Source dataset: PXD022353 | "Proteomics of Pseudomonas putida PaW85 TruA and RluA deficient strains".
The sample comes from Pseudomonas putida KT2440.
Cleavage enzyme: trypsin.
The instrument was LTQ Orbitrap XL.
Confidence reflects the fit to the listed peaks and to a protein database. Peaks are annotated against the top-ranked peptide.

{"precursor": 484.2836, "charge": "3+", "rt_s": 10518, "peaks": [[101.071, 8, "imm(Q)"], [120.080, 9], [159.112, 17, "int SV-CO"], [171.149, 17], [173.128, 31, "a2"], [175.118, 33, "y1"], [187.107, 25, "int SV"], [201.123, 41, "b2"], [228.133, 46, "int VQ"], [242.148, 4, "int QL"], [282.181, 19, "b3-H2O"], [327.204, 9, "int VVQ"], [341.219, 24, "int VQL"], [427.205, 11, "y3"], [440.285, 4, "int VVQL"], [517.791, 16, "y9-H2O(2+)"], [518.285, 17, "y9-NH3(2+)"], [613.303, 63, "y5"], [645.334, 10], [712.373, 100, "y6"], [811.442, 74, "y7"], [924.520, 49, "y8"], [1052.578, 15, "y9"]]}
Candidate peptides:
* ISVVQLVVSVHDR: 0.99
Formula: C64H111N19O19 | Precursor error: -1.0 ppm | Intensity explained: 94% | Backbone bonds with an ion: 8 of 12 | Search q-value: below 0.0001 | Protein match: guanosine-3',5'-bis(diphosphate) 3'-diphosphatase (spoT, Q88C81) | Location: 666-678 | Organism: Pseudomonas putida | Measured neutral mass: 1449.829 Da | Stretches of unproven order: I1-S2, S9-V10, H11-D12